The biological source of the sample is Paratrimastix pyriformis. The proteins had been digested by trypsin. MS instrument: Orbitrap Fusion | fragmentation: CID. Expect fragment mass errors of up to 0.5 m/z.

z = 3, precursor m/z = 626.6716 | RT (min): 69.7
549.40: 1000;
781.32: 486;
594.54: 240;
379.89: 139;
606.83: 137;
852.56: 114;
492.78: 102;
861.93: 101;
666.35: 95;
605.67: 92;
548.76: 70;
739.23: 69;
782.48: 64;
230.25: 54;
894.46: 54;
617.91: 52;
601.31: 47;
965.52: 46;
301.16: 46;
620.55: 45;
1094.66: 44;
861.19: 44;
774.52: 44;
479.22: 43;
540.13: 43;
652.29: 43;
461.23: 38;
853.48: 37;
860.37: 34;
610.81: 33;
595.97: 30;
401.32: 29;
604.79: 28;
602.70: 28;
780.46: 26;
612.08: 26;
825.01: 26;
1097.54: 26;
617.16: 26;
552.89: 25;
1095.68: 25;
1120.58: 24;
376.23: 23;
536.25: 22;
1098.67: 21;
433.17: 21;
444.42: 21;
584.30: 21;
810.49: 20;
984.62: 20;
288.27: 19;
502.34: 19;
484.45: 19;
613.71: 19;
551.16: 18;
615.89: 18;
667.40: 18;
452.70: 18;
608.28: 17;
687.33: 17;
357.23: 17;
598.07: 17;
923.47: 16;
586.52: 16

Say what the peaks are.
379.89 -> y4^2 | 401.32 -> y3 | 492.78 -> y6^2 | 549.40 -> y7^2 | 606.83 -> y8^2 | 666.35 -> b4 | 667.40 -> b4 13C | 774.52 -> y11^2 | 781.32 -> b5 | 782.48 -> b5 13C | 852.56 -> b11^2 | 894.46 -> b6 | 984.62 -> y6 | 1097.54 -> y7 | 1098.67 -> y7 13C | 1120.58 -> b8

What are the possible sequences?
  [TMT6plex]-TYGDDIPEK[TMT6plex]PER - very high, 99%